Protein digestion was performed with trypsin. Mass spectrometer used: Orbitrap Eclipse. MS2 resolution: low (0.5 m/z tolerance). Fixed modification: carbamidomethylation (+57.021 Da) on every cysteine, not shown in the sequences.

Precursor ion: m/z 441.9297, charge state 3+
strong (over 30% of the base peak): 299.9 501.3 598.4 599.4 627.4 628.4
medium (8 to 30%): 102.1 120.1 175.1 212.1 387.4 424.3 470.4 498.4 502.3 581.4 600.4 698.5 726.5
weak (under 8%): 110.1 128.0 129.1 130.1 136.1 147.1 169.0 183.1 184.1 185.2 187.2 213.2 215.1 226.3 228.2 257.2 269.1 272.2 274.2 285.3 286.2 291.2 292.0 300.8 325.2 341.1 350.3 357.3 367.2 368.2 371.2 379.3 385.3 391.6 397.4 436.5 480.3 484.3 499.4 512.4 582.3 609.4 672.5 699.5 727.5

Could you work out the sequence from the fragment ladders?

Converting the precursor at m/z 441.9297 (3+) to neutral mass gives 1322.767 Da.

y series, read from the C-terminus, starting from water plus a proton (19.018):
y1 175.1: +156.1 = R
y2 274.2: +99.1 = V
y3 387.4: +113.2 = L/I
y4 501.3: +113.9 = N
y5 598.4: +97.1 = P
Beyond the last y ion, up to the whole peptide (MH+): 725.4 = a stretch of undetermined residues

b ladder from the N-terminus, baseline proton = 1.007:
b2 286.2: +285.2 = maybe E + R, or V + W; order not shown
b3 385.3: +99.1 = V
b4 498.4: +113.1 = L/I
b5 627.4: +129.0 = E
b6 726.5: +99.1 = V

What the steps support is [285.2 Da]VLEVPNLVR; they leave the rest open. Read L as L or I.

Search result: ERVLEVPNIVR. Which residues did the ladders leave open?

The gap of 285.2 is ER, calculated 285.144.
Calculated mass 1322.767 Da; observed 1322.767 Da.

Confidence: 99%
Assignments:
- 102.1: a1+
- 175.1: y1+
- 257.2: y2-NH3+
- 269.1: b2-NH3+
- 274.2: y2+
- 286.2: b2+
- 299.9: y5++
- 357.3: a3+
- 367.2: b3-H2O+
- 385.3: b3+
- 387.4: y3+
- 470.4: y8++ or a4+
- 480.3: b4-H2O+
- 498.4: b4+
- 499.4: b4+ isotope
- 501.3: y4+
- 502.3: y4+ isotope
- 581.4: y5-NH3+
- 582.3: y5-NH3+ isotope
- 598.4: y5+
- 599.4: y5+ isotope
- 609.4: b5-H2O+
- 627.4: b5+
- 628.4: b5+ isotope
- 698.5: a6+
- 726.5: b6+
- 727.5: b6+ isotope